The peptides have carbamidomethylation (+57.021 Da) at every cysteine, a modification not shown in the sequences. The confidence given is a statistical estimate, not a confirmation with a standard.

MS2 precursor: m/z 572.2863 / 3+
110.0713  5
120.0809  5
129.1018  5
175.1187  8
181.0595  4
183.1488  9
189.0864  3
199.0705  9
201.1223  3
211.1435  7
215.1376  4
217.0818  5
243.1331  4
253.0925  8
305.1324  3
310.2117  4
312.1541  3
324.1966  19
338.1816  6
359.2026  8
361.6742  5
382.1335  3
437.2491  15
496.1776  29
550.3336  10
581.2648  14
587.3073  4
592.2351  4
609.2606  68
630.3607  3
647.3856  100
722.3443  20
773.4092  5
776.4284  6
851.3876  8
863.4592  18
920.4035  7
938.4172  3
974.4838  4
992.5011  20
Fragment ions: 175.1187 is y1 +R | 338.1816 is y2 +Y | 437.2491 is y3 +V | 550.3336 is y4 +I | 647.3856 is y5 +P | 324.1966 is y5^2 | 776.4284 is y6 +E | 863.4592 is y7 +S | 992.5011 is y8 +E | 253.0925 is b2 +HD | 382.1335 is b3 +E | 496.1776 is b4 +N | 609.2606 is b5 +I | 305.1324 is b5^2 | 722.3443 is b6 +L | 361.6742 is b6^2 | 851.3876 is b7 +E | 938.4172 is b8 +S | 630.3607 is y5-NH3 | 974.4838 is y8-H2O | 592.2351 is b5-NH3 | 920.4035 is b8-H2O | 581.2648 is a5 | 183.1488 is PI-CO internal | 189.0864 is ES-CO internal | 199.0705 is ES-H2O internal | 211.1435 is PI internal | 215.1376 is LE-CO internal | 217.0818 is ES internal | 243.1331 is LE internal | 310.2117 is PIV internal | 110.0713 is immonium H
Ranked matches: {"HDENILESEPIVYR selected as M+1": "good, 90%"}
Mods: none
Cleavages seen: 12 of 13
Order not fixed by the main ion series: H1-D2

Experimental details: Sample from Homo sapiens. The protease here was trypsin. Fragmentation mode: HCD.